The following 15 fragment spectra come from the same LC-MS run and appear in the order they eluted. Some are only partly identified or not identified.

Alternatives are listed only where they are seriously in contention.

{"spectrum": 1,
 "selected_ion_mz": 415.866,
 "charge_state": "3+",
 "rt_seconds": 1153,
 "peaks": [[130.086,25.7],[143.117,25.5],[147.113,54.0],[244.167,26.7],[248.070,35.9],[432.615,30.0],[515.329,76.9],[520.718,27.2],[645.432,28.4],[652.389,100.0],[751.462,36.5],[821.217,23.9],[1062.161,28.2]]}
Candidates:
1) SC(cam)SC(cam)VHNIIR (confidence 90%)
Modified residues: carbamidomethylation on C2 and carbamidomethylation on C4 | Explained intensity: 48% | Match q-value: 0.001
Explained peaks: {"652.389": "y5", "515.329": "y4", "751.462": "y6", "248.070": "b2"}

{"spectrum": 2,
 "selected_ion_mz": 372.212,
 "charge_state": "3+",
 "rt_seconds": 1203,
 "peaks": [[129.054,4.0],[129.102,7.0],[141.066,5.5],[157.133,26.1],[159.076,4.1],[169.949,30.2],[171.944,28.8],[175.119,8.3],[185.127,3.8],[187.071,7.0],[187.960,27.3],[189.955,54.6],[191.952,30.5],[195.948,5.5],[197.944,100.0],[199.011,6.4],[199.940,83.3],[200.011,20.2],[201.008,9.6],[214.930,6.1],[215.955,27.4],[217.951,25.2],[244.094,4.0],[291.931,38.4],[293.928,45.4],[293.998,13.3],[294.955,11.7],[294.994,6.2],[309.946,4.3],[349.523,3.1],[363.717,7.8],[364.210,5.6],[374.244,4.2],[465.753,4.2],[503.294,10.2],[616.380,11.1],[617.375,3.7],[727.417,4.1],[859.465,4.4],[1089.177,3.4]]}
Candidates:
1) AIADQLEAKR (confidence 90%)
Modified residues: none | Explained intensity: 13% | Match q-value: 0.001
Explained peaks: {"157.133": "a2", "616.380": "y5", "503.294": "y4", "175.119": "y1", "363.717": "y6-H2O²⁺", "364.210": "y6-NH3²⁺", "859.465": "y7", "374.244": "y3", "465.753": "y8²⁺", "727.417": "y6-NH3", "185.127": "b2"}

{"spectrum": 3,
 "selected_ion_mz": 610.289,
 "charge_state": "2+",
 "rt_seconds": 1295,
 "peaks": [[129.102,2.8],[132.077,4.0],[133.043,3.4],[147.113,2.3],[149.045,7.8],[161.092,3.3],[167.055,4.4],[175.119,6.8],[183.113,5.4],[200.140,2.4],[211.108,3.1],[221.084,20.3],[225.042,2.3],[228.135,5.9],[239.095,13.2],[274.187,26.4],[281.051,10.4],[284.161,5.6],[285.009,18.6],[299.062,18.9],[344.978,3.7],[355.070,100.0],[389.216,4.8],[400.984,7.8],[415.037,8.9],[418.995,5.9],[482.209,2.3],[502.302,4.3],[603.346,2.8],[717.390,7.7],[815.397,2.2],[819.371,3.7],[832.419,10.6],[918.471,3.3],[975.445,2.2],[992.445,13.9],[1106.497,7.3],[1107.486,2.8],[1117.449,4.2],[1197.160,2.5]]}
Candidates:
1) INC(cam)DNTLDVR (confidence 99%)
Modified residues: carbamidomethylation on C3 | Explained intensity: 28% | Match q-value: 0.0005
Explained peaks: {"274.187": "y2", "992.445": "y8", "832.419": "y7", "717.390": "y6", "1106.497": "y9", "175.119": "y1", "228.135": "b2", "389.216": "y3", "502.302": "y4", "133.043": "immonium C(cam)", "211.108": "b2-NH3", "603.346": "y5", "200.140": "a2", "815.397": "y7-NH3"}

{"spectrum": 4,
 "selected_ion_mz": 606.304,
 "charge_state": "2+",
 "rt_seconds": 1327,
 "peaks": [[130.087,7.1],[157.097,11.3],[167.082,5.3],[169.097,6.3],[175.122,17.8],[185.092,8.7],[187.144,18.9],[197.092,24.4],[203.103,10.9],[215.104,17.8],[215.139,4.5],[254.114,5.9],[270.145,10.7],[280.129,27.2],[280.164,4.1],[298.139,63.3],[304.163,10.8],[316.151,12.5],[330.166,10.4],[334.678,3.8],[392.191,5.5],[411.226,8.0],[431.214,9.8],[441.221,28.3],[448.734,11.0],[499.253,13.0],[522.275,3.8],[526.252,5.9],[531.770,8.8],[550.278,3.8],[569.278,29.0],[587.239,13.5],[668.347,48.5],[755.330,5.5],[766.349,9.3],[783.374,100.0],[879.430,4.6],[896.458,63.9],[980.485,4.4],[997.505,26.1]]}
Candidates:
1) (ac)-ATTLDVQHER (confidence 99%)
Modified residues: acetylation on the N-terminus | Explained intensity: 83% | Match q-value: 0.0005
Explained peaks: {"783.374": "y6", "896.458": "y7", "298.139": "b3-H2O", "668.347": "y5", "569.278": "y4", "441.221": "y3", "997.505": "y8", "197.092": "b2-H2O", "187.144": "internal-TL-CO", "215.104": "b2", "175.122": "y1", "499.253": "y8²⁺", "316.151": "b3", "448.734": "y7²⁺", "203.103": "internal-TT", "304.163": "y2", "330.166": "internal-TLD", "431.214": "internal-TTLD", "766.349": "y6-NH3", "185.092": "internal-TT-H2O", "411.226": "b4-H2O", "526.252": "b5-H2O", "392.191": "y6²⁺", "879.430": "y7-NH3", "215.139": "internal-TL", "980.485": "y8-NH3", "334.678": "y5²⁺"}

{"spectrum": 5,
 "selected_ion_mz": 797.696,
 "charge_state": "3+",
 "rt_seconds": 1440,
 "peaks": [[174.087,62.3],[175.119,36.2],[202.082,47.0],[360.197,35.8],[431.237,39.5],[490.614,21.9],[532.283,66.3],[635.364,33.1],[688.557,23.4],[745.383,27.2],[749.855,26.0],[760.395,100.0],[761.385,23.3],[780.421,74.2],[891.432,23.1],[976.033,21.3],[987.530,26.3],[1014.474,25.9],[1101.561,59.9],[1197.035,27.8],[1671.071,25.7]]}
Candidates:
1) NSYNNNM(ox)GEHINNIDITAGQR (confidence 90%)
Modified residues: oxidation on M7 | Explained intensity: 57% | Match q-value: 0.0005
Explained peaks: {"760.395": "y7", "532.283": "y5", "174.087": "a2", "1101.561": "y10", "202.082": "b2", "431.237": "y4", "175.119": "y1", "360.197": "y3", "987.530": "y9"}

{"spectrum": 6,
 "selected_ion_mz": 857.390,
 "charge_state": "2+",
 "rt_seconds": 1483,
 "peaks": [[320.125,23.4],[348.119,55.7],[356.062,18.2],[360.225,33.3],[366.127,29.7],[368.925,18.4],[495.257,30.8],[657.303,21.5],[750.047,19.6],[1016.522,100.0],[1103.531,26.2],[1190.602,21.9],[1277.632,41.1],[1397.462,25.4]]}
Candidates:
1) DSYASSSPSMNNINVK (confidence 90%)
Modified residues: none | Explained intensity: 71% | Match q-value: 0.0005
Explained peaks: {"1016.522": "y9", "348.119": "b3-H2O", "1277.632": "y12", "360.225": "y3", "366.127": "b3", "1103.531": "y10", "1190.602": "y11", "657.303": "internal-PSMNNI"}

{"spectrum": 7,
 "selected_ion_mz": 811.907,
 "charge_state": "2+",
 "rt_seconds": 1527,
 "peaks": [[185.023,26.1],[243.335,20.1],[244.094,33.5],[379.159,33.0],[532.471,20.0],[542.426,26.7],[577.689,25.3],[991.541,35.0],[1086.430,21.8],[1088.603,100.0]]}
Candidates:
1) DAGYQPPLDEKYVK (confidence 60%)
Explained peaks: {"1088.603": "y9", "991.541": "y8", "244.094": "b3"}

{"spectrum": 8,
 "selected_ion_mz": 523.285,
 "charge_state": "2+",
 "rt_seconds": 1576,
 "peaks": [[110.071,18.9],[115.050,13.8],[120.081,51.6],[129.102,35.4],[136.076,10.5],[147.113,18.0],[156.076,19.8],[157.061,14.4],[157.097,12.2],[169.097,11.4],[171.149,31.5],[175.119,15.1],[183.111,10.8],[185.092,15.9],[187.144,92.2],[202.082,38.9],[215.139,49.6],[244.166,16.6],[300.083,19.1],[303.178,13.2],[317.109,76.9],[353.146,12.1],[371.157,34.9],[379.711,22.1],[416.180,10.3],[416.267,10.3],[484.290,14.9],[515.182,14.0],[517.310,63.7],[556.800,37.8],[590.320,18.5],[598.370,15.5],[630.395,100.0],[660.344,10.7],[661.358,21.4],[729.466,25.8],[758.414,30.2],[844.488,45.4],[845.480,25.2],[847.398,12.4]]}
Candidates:
1) SNDVITLGAR (confidence 99%)
Modified residues: none | Explained intensity: 38% | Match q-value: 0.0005
Explained peaks: {"630.395": "y6", "317.109": "b3", "517.310": "y5", "844.488": "y8", "202.082": "b2", "729.466": "y7", "300.083": "b3-NH3", "175.119": "y1", "303.178": "y3", "416.267": "y4", "416.180": "b4"}

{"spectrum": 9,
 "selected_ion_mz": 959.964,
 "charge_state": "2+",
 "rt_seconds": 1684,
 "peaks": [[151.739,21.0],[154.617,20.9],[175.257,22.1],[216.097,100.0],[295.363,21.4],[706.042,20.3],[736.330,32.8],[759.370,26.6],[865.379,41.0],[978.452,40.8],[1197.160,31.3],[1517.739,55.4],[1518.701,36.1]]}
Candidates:
1) TNVSPTNNIIEC(cam)NSDLK (confidence 90%)
Modified residues: carbamidomethylation on C12 | Explained intensity: 63% | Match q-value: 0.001
Explained peaks: {"216.097": "b2", "1517.739": "y13", "865.379": "y7", "978.452": "y8", "736.330": "y6", "759.370": "y13²⁺"}

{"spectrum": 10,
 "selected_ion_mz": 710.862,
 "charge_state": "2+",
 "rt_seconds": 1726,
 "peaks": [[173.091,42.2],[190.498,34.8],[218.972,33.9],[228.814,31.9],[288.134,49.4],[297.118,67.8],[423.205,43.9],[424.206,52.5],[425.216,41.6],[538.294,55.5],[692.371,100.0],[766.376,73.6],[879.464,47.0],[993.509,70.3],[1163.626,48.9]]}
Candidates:
1) EQGLNITNVYNR (confidence 90%)
Modified residues: none | Explained intensity: 39% | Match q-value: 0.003
Explained peaks: {"766.376": "y6", "993.509": "y8", "297.118": "b3-H2O", "1163.626": "y10", "879.464": "y7"}

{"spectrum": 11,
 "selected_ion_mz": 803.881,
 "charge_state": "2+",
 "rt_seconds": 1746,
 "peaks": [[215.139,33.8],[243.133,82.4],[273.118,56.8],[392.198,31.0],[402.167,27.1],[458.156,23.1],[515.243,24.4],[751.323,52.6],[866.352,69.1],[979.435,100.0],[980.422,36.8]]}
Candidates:
1) IESGQIIDNMNNMK (confidence 90%)
Modified residues: none | Explained intensity: 84% | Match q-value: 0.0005
Explained peaks: {"979.435": "y8", "243.133": "b2", "866.352": "y7", "273.118": "internal-SGQ", "751.323": "y6", "215.139": "a2", "392.198": "y3", "515.243": "b5"}

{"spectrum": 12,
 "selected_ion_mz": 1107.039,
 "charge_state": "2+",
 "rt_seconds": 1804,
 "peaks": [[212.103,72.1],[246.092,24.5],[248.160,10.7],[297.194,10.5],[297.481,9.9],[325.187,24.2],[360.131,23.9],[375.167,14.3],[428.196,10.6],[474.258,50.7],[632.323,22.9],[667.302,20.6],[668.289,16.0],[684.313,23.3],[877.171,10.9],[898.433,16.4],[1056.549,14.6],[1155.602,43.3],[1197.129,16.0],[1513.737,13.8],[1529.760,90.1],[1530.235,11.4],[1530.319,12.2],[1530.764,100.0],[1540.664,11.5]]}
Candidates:
1) MNNPNIPNYPNVNVSAPETK (confidence 90%)
Modified residues: none | Explained intensity: 74% | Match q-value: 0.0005
Explained peaks: {"1530.764": "y14 M+1", "1529.760": "y14", "212.103": "internal-NP", "474.258": "y4", "1155.602": "y11", "246.092": "b2", "325.187": "internal-PNI", "360.131": "b3", "684.313": "b6", "632.323": "y6", "375.167": "internal-PNY", "248.160": "y2"}

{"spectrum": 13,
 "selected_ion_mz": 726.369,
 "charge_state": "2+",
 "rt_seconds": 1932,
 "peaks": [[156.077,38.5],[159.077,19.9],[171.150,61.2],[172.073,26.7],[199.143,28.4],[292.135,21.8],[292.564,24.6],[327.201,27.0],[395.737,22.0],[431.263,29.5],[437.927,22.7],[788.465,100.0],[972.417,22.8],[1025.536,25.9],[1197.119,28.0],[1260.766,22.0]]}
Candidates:
1) GNYNNTPFLGNIK (confidence 90%)
Modified residues: none | Explained intensity: 30% | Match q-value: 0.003
Explained peaks: {"788.465": "y7", "431.263": "y4", "172.073": "b2"}

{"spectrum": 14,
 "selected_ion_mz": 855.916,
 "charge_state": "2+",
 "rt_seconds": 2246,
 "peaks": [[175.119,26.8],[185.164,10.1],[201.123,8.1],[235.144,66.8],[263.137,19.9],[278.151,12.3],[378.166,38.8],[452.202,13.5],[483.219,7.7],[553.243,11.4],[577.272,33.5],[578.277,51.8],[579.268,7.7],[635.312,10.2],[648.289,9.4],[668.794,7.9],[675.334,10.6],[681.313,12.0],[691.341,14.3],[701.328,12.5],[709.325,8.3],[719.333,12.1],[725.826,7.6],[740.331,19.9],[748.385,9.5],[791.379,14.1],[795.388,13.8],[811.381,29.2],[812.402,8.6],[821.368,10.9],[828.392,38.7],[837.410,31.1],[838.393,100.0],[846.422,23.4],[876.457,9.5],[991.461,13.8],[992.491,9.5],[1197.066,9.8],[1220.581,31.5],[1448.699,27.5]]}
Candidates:
1) YVDLTQDQIDELMK (confidence 99%)
Modified residues: none | Explained intensity: 29% | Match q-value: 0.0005
Explained peaks: {"235.144": "a2", "378.166": "b3", "1220.581": "y10", "1448.699": "y12", "263.137": "b2", "991.461": "y8", "278.151": "y2", "635.312": "y5", "876.457": "y7", "748.385": "y6"}

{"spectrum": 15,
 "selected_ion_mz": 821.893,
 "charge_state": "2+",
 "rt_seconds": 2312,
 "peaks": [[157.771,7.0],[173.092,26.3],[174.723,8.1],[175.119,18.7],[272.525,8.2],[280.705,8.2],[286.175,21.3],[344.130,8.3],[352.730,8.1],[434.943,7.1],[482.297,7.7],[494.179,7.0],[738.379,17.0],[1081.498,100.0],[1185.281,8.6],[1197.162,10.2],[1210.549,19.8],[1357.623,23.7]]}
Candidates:
1) TALFEPMDISYAER (confidence 90%)
Modified residues: none | Explained intensity: 75% | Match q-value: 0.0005
Explained peaks: {"1081.498": "y9", "173.092": "b2", "1357.623": "y11", "286.175": "b3", "1210.549": "y10", "175.119": "y1", "738.379": "y6", "344.130": "internal-PMD"}

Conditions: The study asks how the CCCH zinc finger protein MD3 controls male gametocyte development in Plasmodium falciparum. Proximity labelling (BioID) of MD3 in gametocytes, followed by mass spectrometry of the biotinylated proteins, was used to map its interaction network. Digestion of the proteins employed trypsin. Fragmentation was carried out by HCD.